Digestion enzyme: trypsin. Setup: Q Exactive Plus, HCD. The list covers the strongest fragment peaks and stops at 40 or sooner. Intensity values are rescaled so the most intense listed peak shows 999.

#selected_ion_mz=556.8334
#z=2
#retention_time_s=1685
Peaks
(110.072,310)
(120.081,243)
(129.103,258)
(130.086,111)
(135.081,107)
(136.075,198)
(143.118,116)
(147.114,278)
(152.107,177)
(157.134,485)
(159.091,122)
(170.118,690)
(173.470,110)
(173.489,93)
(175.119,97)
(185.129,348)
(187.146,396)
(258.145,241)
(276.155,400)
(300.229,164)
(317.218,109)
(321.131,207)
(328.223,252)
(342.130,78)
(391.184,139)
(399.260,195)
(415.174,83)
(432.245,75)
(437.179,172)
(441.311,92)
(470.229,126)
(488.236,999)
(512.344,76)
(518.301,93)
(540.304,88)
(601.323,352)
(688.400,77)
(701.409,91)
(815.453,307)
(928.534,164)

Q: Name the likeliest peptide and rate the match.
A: LAIK[hydroxyisobutyryl]LPDEK
Certainty: 0.90

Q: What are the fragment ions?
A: y(1)-H2O 129.103, y(1)-NH3 130.086, y(1) 147.114, a(2) 157.134, b(2) 185.129, y(2)-H2O 258.145, y(2) 276.155, int IK[hydroxyisobutyryl]-CO 300.229, int IK[hydroxyisobutyryl] 328.223, int PDE 342.130, y(3) 391.184, int AIK[hydroxyisobutyryl] 399.260, int IK[hydroxyisobutyryl]L 441.311, y(4)-H2O 470.229, y(4) 488.236, b(4) 512.344, int K[hydroxyisobutyryl]LPD 540.304, y(5) 601.323, y(6) 815.453, y(7) 928.534

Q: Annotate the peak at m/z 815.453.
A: The ion y(6) gives the peak at m/z 815.453; it corresponds to the last 6 residues (KLPDEK), charge 1+.

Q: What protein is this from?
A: ATP-dependent 6-phosphofructokinase, platelet type (Pfkp, Q9WUA3), residues 396 to 404.

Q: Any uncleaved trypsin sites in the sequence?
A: Missed sites: 0.